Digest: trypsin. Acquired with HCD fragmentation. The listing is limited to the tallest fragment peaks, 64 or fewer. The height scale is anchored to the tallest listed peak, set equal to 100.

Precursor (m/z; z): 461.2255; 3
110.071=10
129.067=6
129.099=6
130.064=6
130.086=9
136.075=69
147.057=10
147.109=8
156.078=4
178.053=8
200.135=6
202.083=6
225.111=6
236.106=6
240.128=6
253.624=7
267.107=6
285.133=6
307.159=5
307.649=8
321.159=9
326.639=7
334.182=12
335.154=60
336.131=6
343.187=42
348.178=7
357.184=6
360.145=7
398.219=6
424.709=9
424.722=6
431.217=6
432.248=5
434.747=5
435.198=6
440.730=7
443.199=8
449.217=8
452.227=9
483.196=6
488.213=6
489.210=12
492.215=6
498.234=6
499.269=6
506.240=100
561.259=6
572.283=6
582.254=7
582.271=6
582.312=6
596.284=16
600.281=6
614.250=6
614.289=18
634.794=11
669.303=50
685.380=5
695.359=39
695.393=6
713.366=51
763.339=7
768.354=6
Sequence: IFHESVYGQC(pam)K [75%]; else something unlisted [25%]
Precursor neutral mass: 1380.655 Da
Peaks accounted for: 321.16 is y2; 449.22 is y3; 225.11 is y3++; 506.24 is y4; 253.62 is y4++; 669.30 is y5; 335.15 is y5++; 561.26 is y9++; 634.79 is y10++; 398.22 is b3; 614.29 is b5; 307.65 is b5++; 713.37 is b6; 357.18 is b6++; 130.09 is y1-NH3; 489.21 is y4-NH3; 326.64 is y5-NH3++; 596.28 is b5-H2O; 695.36 is b6-H2O; 348.18 is b6-H2O++; 267.11 is int. HE; 285.13 is int. FH; 110.07 is imm H; 136.08 is imm Y